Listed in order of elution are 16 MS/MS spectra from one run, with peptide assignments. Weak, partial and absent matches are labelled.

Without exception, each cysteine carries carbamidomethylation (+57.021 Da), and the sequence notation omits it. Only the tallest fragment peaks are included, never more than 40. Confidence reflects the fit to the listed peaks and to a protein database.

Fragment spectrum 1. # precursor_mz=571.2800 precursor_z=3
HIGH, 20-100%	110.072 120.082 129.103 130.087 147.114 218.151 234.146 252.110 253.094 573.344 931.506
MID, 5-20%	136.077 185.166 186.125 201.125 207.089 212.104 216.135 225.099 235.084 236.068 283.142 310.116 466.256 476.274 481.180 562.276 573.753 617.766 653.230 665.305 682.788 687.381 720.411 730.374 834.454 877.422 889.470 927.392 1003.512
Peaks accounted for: 147.114 -> y1 | 218.151 -> y2 | 720.411 -> y7 | 834.454 -> y8 | 931.506 -> y9 | 466.256 -> y9++ | 730.374 -> y15++ | 253.094 -> b2 | 310.116 -> b3 | 481.180 -> b5 | 653.230 -> b7 | 617.766 -> b13++ | 129.103 -> y1-H2O | 130.087 -> y1-NH3 | 201.125 -> y2-NH3 | 235.084 -> b2-H2O | 682.788 -> b14-NH3++ | 225.099 -> a2 | 186.125 -> internal GK | 212.104 -> internal PN | 252.110 -> internal HGG | 283.142 -> internal PNA | 110.072 -> Imm-H | 120.082 -> Imm-F
Putative peptide: DHGGNN[Deamidated]GKPNAGNFIAK, probability 0.95
Error: +6.3 ppm; Residues whose order the peaks leave open: D1-H2, G4-N5, N6-G7, A11-N13, F14-I15

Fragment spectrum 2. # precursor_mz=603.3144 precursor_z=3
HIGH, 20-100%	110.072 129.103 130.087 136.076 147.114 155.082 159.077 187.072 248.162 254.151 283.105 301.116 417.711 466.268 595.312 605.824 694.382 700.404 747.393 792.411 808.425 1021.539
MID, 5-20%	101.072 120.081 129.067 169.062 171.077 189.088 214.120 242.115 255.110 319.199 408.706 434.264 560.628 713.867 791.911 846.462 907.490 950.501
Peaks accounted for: 147.114 -> y1 | 434.264 -> y4 | 747.393 -> y7 | 846.462 -> y8 | 713.867 -> y14++ | 791.911 -> y16++ | 560.628 -> y17+++ | 129.067 -> b2 | 129.103 -> y1-H2O | 130.087 -> y1-NH3 | 101.072 -> a2 | 254.151 -> internal PGV | 110.072 -> Imm-H | 792.411 -> y16++ M+1
Putative peptide: GAPGVAADVSHVPTN[Deamidated]STVK, probability 0.85
Error: +5.6 ppm; Residues whose order the peaks leave open: G1-A2, G4-V5, A6-H11, P13-N15, S16-V18

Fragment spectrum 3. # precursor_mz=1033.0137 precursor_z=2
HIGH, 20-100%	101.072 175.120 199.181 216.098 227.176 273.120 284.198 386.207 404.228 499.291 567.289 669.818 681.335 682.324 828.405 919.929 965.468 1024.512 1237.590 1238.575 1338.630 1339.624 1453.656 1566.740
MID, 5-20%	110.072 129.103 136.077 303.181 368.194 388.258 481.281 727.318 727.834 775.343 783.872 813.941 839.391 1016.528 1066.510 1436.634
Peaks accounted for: 175.120 -> y1 | 303.181 -> y2 | 404.228 -> y3 | 567.289 -> y4 | 681.335 -> y5 | 828.405 -> y6 | 965.468 -> y7 | 1066.510 -> y8 | 1237.590 -> y10 | 1338.630 -> y11 | 669.818 -> y11++ | 1453.656 -> y12 | 1566.740 -> y13 | 783.872 -> y13++ | 919.929 -> y16++ | 227.176 -> b2 | 284.198 -> b3 | 499.291 -> b5 | 1436.634 -> y12-NH3 | 839.391 -> y14-NH3++ | 481.281 -> b5-H2O | 199.181 -> a2 | 1024.512 -> parent-NH3++ | 216.098 -> internal SQ | 273.120 -> internal GSQ | 386.207 -> internal LGSQ | 101.072 -> Imm-Q | 110.072 -> Imm-H | 136.077 -> Imm-Y | 1339.624 -> y11 M+1
Putative peptide: ILGSQIN[Deamidated]TGNTHFNYTQR, probability 0.90 or ILGSQINTGN[Deamidated]THFNYTQR, probability 0.05
Positional isomers that this scan does not fully resolve.
Error: +5.0 ppm; Residues whose order the peaks leave open: S4-Q5, G9-N10

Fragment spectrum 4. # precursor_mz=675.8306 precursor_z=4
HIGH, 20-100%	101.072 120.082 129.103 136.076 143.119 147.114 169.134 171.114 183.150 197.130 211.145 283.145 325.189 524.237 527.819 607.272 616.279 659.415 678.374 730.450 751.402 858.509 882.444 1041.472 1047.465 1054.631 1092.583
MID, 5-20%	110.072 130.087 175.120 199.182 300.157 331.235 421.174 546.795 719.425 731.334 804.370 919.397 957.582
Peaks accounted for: 147.114 -> y1 | 331.235 -> y3 | 751.402 -> y6 | 882.444 -> y7 | 1092.583 -> y9 | 546.795 -> y9++ | 1047.465 -> b9 | 524.237 -> b9++ | 616.279 -> b11++ | 129.103 -> y1-H2O | 130.087 -> y1-NH3 | 607.272 -> b11-H2O++ | 731.334 -> b13-H2O++ | 421.174 -> internal YQE | 101.072 -> Imm-Q | 110.072 -> Imm-H | 120.082 -> Imm-F | 136.076 -> Imm-Y
Putative peptide: KHGHNETDQPSFTQPLMYQEIAK picked at isotope +1, probability 0.90
Residues whose order the peaks leave open: K1-Q9, P10-S11, F12-Q14, P15-L16, Y18-E20, I21-A22

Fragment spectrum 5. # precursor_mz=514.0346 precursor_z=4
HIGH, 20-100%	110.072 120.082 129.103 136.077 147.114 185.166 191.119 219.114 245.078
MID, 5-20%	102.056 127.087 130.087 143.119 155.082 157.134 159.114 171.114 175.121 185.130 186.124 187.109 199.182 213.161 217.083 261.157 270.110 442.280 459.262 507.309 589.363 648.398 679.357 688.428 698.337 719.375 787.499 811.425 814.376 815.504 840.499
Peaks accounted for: 147.114 -> y1 | 261.157 -> y2 | 679.357 -> y12++ | 171.114 -> b2 | 129.103 -> y1-H2O | 130.087 -> y1-NH3 | 719.375 -> y13-NH3++ | 143.119 -> a2 | 127.087 -> internal GP-CO | 155.082 -> internal GP | 157.134 -> internal AI-CO | 185.130 -> internal AI | 185.166 -> internal IV-CO | 213.161 -> internal IV | 110.072 -> Imm-H | 120.082 -> Imm-F | 136.077 -> Imm-Y
Putative peptide: VAIVGTGPGGFYTAHHLLNK picked at isotope +1, probability 0.60

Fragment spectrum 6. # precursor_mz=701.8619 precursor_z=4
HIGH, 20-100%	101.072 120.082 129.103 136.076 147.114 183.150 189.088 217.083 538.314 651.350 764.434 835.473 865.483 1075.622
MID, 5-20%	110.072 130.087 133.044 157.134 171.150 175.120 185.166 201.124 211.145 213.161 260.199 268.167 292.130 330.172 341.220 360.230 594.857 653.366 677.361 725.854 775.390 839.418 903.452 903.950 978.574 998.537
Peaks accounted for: 147.114 -> y1 | 360.230 -> y3 | 651.350 -> y5 | 764.434 -> y6 | 835.473 -> y7 | 998.537 -> y8 | 677.361 -> y11++ | 725.854 -> b13++ | 775.390 -> b14++ | 839.418 -> b15++ | 903.452 -> b16++ | 129.103 -> y1-H2O | 130.087 -> y1-NH3 | 865.483 -> b9-H2O | 171.150 -> a2 | 101.072 -> Imm-Q | 110.072 -> Imm-H | 136.076 -> Imm-Y | 903.950 -> b16++ M+1
Putative peptide: VVKPDSASVWHEDVQQYAIYQNVK picked at isotope +1, probability 0.90
Residues whose order the peaks leave open: V1-D13, Y20-Q21, N22-V23

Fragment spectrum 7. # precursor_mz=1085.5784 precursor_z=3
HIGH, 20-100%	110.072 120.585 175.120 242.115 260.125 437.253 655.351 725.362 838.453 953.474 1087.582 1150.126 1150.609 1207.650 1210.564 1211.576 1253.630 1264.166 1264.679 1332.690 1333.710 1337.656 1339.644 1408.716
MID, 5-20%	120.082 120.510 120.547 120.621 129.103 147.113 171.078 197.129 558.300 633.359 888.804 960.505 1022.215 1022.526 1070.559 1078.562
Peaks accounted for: 175.120 -> y1 | 437.253 -> y3 | 1150.126 -> y19++ | 1207.650 -> y20++ | 1264.166 -> y21++ | 260.125 -> b3 | 725.362 -> b7 | 838.453 -> b8 | 953.474 -> b9 | 171.078 -> b2-H2O | 242.115 -> b3-H2O | 1078.562 -> parent-H2O+++ | 110.072 -> Imm-H
Putative peptide: TSALSQHIDKPVVEEIRETQELPVDYVR picked at isotope +3, probability 0.90
Residues whose order the peaks leave open: T1-A3, L4-H7, K10-D25, Y26-V27

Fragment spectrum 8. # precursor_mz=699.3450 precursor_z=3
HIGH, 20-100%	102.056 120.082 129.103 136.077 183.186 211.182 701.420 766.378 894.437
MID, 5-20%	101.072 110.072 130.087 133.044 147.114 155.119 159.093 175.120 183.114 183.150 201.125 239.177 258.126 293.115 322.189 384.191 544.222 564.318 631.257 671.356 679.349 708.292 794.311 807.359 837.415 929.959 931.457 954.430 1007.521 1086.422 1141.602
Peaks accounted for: 147.114 -> y1 | 708.292 -> y6 | 807.359 -> y7 | 954.430 -> y8 | 931.457 -> b8 | 1141.602 -> b10 | 129.103 -> y1-H2O | 130.087 -> y1-NH3 | 155.119 -> b3-H2O++ | 102.056 -> Imm-E | 120.082 -> Imm-F | 133.044 -> Imm-C(cam)
Putative peptide: KVVDLSECPLFVMDEADK picked at isotope +1, probability 0.90
Residues whose order the peaks leave open: K1-C8, P9-L10, M13-D17

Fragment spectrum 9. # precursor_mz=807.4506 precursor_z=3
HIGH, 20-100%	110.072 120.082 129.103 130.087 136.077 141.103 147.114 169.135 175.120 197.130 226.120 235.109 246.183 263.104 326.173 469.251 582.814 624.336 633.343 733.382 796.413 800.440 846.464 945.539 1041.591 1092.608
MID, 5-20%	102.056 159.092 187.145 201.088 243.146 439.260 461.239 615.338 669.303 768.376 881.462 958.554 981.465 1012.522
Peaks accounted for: 147.114 -> y1 | 246.183 -> y2 | 1041.591 -> y9 | 263.104 -> b2 | 800.440 -> b7 | 469.251 -> b8++ | 582.814 -> b10++ | 633.343 -> b11++ | 129.103 -> y1-H2O | 130.087 -> y1-NH3 | 624.336 -> b11-H2O++ | 235.109 -> a2 | 169.135 -> internal PV-CO | 197.130 -> internal PV | 243.146 -> internal NK | 326.173 -> internal PVE | 439.260 -> internal IPVE | 102.056 -> Imm-E | 110.072 -> Imm-H | 120.082 -> Imm-F
Putative peptide: DFNKPVVHINTIPVELLEDVK picked at isotope +1, probability 0.90
Residues whose order the peaks leave open: D1-F2, N3-V7, I9-N10, P13-D19

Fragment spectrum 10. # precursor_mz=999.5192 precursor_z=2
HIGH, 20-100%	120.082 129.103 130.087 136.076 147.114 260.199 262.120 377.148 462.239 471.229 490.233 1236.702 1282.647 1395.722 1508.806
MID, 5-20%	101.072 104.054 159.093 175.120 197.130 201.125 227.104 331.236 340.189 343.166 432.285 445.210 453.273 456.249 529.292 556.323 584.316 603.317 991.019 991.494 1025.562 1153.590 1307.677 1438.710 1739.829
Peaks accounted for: 147.114 -> y1 | 260.199 -> y2 | 331.236 -> y3 | 432.285 -> y4 | 1282.647 -> y11 | 1395.722 -> y12 | 1508.806 -> y13 | 262.120 -> b2 | 377.148 -> b3 | 490.233 -> b4 | 603.317 -> b5 | 1438.710 -> b12 | 129.103 -> y1-H2O | 130.087 -> y1-NH3 | 462.239 -> a4 | 343.166 -> internal NDL | 456.249 -> internal NDLL | 101.072 -> Imm-Q | 104.054 -> Imm-M | 120.082 -> Imm-F
Putative peptide: FNDLLLEETPIMQTAIK and a sodium ion in place of a proton (+21.982 Da), position not fixed by the fragments, probability 0.90

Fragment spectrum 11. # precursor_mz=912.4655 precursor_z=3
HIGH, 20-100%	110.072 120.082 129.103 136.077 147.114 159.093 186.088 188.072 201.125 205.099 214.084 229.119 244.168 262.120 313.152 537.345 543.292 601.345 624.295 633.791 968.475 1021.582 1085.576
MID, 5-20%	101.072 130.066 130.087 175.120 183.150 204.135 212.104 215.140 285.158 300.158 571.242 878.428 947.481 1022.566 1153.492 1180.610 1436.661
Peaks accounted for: 147.114 -> y1 | 244.168 -> y2 | 601.345 -> y5 | 1085.576 -> y11 | 543.292 -> y11++ | 624.295 -> b6 | 1153.492 -> b11 | 633.791 -> b12++ | 1436.661 -> b14 | 129.103 -> y1-H2O | 130.087 -> y1-NH3 | 537.345 -> y5-CH4SO | 212.104 -> internal PGG | 110.072 -> Imm-H | 159.093 -> Imm-W
Putative peptide: HCGGIVGGWDNLLGVIPGGSSVPIM[Oxidation]PK picked at isotope +2, probability 0.90
Residues whose order the peaks leave open: H1-V6, G7-N11, L13-G14, V15-I16, P17-V22, P23-M25

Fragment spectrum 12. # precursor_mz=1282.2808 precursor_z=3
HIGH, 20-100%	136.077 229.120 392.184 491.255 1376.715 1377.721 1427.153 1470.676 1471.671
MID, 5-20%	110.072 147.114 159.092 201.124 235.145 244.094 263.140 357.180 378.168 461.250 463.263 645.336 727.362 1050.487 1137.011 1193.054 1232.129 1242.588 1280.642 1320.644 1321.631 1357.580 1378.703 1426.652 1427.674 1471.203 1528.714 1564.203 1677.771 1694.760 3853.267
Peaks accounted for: 147.114 -> y1 | 461.250 -> y3 | 727.362 -> y5 | 1357.580 -> y10 | 1470.676 -> y11 | 1050.487 -> y18++ | 1193.054 -> y21++ | 1242.588 -> y22++ | 1320.644 -> y24++ | 1426.652 -> y26++ | 229.120 -> b2 | 392.184 -> b3 | 491.255 -> b4 | 201.124 -> a2 | 235.145 -> internal YV-CO | 263.140 -> internal YV | 378.168 -> internal DYV | 110.072 -> Imm-H | 136.077 -> Imm-Y | 159.092 -> Imm-W | 1427.153 -> y26++ M+1 | 1471.671 -> y11 M+1
Putative peptide: LDYVIDADSPDGVVLGDGDGTVSLLTHTMCHEWQK picked at isotope +1, probability 0.90
Residues whose order the peaks leave open: L1-D2, I5-S9, P10-D11, G12-V13, L15-D17, G18-L24, T26-C30, H31-E32, W33-Q34

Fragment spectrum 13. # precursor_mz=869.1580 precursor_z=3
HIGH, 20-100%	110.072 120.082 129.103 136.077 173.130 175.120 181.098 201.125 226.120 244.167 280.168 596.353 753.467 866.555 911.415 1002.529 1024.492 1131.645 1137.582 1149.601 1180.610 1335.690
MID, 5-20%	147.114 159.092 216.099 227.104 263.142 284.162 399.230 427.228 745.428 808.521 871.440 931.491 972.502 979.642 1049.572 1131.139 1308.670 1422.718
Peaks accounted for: 175.120 -> y1 | 753.467 -> y7 | 866.555 -> y8 | 979.642 -> y9 | 1131.139 -> y20++ | 216.099 -> b2 | 110.072 -> Imm-H | 136.077 -> Imm-Y | 1131.645 -> y20++ M+1
Putative peptide: TNKPSIEYLAEELHLLPISPAIR picked at isotope +1, probability 0.90
Residues whose order the peaks leave open: T1-N2, P4-H14, P17-I22

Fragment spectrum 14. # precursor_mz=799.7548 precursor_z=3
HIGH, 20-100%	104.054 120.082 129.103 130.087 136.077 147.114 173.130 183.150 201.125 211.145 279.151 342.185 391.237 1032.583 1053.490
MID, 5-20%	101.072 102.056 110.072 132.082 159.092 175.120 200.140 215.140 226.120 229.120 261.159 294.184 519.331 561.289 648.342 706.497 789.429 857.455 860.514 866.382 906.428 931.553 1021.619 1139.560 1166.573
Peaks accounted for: 147.114 -> y1 | 294.184 -> y2 | 391.237 -> y3 | 519.331 -> y4 | 860.514 -> y8 | 931.553 -> y9 | 1032.583 -> y10 | 342.185 -> b3 | 866.382 -> b7 | 129.103 -> y1-H2O | 130.087 -> y1-NH3 | 104.054 -> Imm-M | 120.082 -> Imm-F
Putative peptide: MPIFDFDLANSLTANGGIKPFK picked at isotope +1, probability 0.90
Residues whose order the peaks leave open: M1-I3, F4-D7, L8-L12, N15-I18

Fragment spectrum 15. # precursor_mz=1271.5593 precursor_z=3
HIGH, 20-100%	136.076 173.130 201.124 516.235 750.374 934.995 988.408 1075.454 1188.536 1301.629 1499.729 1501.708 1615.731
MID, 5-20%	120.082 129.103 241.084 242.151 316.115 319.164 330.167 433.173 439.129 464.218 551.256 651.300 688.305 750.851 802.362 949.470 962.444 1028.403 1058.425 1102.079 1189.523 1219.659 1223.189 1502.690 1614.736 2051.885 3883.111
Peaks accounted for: 464.218 -> y4 | 551.256 -> y5 | 688.305 -> y6 | 802.362 -> y7 | 988.408 -> y9 | 1075.454 -> y10 | 1188.536 -> y11 | 1301.629 -> y12 | 651.300 -> y12++ | 1499.729 -> y14 | 750.374 -> y14++ | 1614.736 -> y15 | 2051.885 -> y18 | 201.124 -> b2 | 330.167 -> b3 | 516.235 -> b5 | 129.103 -> y1-H2O | 1058.425 -> y10-NH3 | 173.130 -> a2 | 316.115 -> internal EEG | 439.129 -> internal CYD | 120.082 -> Imm-F | 136.076 -> Imm-Y | 1615.731 -> y15 M+1
Putative peptide: SLEEGYMYEALNN[Deamidated]FVNCYDPTLLSGENHSEGMK, probability 0.35 or SLEEGYMYEALN[Deamidated]NFVNCYDPTLLSGENHSEGMK, probability 0.30 or SLEEGYMYEALNNFVNCYDPTLLSGENHSEGMK picked at isotope +1, probability 0.20
A deamidated peptide is hard to tell from a heavier isotope of the unmodified one.

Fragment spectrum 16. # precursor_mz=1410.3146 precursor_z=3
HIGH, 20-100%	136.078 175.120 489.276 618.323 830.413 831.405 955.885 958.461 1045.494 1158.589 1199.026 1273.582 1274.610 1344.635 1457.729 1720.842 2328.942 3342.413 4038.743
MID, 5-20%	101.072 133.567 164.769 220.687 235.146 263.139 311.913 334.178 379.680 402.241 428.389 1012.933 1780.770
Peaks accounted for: 175.120 -> y1 | 402.241 -> y3 | 489.276 -> y4 | 618.323 -> y5 | 830.413 -> y7 | 958.461 -> y8 | 1045.494 -> y9 | 1158.589 -> y10 | 1273.582 -> y11 | 1344.635 -> y12 | 1457.729 -> y13 | 263.139 -> b2 | 334.178 -> b3 | 955.885 -> b16++ | 235.146 -> a2 | 101.072 -> Imm-Q | 136.078 -> Imm-Y
Putative peptide: VYALDTSQDHTECMQMLQ[Deamidated]DAGIYVIADLSQPDESINR picked at isotope +1, probability 0.30 or VYALDTSQDHTECMQMLQDAGIYVIADLSQPDESINR picked at isotope +2, probability 0.30 or VYALDTSQDHTECMQ[Deamidated]MLQDAGIYVIADLSQPDESINR picked at isotope +1, probability 0.15 or VYALDTSQ[Deamidated]DHTECMQMLQDAGIYVIADLSQPDESINR picked at isotope +1, probability 0.15
A deamidated peptide is hard to tell from a heavier isotope of the unmodified one.

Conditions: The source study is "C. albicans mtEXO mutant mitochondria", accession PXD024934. Taxonomy: Candida albicans. The study examines how loss of the main mitochondrial RNA-degrading complex (mtEXO) changes the mitochondrial proteome of Candida albicans. Proteins from mitochondria isolated from mutant and control strains were compared by LC-MS/MS. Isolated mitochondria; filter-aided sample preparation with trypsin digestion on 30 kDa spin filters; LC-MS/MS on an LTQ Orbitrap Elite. Sample details: material: isolated mitochondria; extract: FASP trypsin digest. The protein sample was treated with trypsin for digestion. Acquired on LTQ Orbitrap Elite with HCD.